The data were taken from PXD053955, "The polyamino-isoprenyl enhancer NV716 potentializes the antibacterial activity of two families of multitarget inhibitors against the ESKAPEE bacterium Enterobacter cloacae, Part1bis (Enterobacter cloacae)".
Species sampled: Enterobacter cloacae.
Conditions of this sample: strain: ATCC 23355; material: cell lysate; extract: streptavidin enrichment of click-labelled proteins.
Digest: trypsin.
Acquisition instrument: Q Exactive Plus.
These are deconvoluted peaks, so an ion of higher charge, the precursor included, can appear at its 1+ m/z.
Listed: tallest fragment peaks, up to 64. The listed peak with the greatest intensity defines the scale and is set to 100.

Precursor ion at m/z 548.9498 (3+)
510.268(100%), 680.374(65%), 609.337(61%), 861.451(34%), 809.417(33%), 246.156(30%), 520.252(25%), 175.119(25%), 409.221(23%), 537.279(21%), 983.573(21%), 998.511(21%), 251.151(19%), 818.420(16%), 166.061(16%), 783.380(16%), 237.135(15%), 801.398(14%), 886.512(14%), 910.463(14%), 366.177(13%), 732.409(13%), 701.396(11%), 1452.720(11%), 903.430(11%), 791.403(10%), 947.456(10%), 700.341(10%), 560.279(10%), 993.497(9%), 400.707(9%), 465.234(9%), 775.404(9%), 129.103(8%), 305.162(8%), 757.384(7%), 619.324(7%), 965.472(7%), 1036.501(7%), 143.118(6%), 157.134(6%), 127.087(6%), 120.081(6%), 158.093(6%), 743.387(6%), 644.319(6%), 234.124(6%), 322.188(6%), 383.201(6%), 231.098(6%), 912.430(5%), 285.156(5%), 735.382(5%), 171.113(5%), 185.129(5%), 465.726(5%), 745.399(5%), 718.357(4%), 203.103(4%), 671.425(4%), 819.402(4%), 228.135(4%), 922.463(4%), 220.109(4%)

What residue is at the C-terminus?
Arginine (R).

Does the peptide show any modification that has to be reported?
Yes, namely carbamylation on K4.

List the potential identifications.
  IHDK(carb)PTTEAVTSFR | fairly confident

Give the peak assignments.
120.081 (imm F) | 143.118 (int(AV-CO)) | 158.093 (y1-NH3) | 171.113 (int(AV)) | 175.119 (y1) | 203.103 (int(TT)) | 231.098 (int(TE)) | 251.151 (b2) | 305.162 (y2-NH3) | 322.188 (y2) | 366.177 (b3) | 409.221 (y3) | 510.268 (y4) | 520.252 (b4-NH3) | 537.279 (b4) | 609.337 (y5) | 680.374 (y6) | 718.357 (b6-NH3) | 735.382 (b6) | 791.403 (y7-H2O) | 809.417 (y7) | 818.420 (b7-H2O) | 819.402 (b7-NH3) | 910.463 (y8) | 947.456 (b8-H2O) | 965.472 (b8) | 993.497 (y9-H2O) | 1036.501 (b9) | 1452.720 (b13-H2O)

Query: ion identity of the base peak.
m/z 510.268 is y4: the last 4 residues (TSFR), charge 1+.

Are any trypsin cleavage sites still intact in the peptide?
The peptide contains none.

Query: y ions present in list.
y1, y2, y3, y4, y5, y6, y7 and y8.

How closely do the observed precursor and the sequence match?
The mass error is +0.5 ppm, as the calculated m/z is 548.9495.